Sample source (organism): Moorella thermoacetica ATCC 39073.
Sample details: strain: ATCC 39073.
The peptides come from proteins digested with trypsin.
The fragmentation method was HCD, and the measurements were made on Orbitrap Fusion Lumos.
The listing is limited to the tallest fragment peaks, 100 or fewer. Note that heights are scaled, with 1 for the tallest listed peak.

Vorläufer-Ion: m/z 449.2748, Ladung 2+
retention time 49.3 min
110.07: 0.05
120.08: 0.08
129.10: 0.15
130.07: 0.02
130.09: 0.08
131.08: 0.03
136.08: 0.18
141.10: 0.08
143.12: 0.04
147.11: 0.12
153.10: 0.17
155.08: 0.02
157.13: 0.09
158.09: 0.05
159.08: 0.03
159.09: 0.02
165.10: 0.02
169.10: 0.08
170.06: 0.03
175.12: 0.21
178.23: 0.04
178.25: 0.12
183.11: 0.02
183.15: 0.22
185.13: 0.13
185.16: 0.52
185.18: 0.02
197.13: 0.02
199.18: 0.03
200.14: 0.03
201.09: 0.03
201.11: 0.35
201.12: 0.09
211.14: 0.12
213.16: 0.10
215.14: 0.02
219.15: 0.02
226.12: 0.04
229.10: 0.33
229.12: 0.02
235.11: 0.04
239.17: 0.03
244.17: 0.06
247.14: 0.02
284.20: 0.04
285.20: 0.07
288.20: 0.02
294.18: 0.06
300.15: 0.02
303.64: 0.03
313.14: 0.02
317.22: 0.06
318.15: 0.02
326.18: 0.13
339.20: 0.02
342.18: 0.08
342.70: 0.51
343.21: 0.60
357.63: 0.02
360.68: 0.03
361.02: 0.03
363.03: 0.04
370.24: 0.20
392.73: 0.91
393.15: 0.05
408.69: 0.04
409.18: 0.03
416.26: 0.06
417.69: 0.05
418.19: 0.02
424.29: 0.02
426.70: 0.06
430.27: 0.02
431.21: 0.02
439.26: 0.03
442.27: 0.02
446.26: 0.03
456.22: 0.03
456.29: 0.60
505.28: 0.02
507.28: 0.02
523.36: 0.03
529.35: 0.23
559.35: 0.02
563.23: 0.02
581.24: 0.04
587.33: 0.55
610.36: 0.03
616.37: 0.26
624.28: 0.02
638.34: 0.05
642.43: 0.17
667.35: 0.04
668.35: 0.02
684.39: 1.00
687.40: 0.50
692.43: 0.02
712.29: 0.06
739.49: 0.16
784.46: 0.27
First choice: LPAGLEGLK
Probability: 99%
Theoretical neutral mass: 896.5331 Da | Intensity explained: 25% | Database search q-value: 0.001 | Neutral mass: 896.535 Da | Stretches of unproven order: G7-L8
Annotated peaks: y1 +K 147.11 | y3 +GL 317.22 | y4 +E 446.26 | y5 +L 559.35 | y6 +G 616.37 | y7 +A 687.40 | y8 +P 784.46 | y8²⁺ 392.73 | b2 +LP 211.14 | b4 +AG 339.20 | y1-H2O 129.10 | y1-NH3 130.09 | a2 183.15 | PAG internal 226.12 | GLE internal 300.15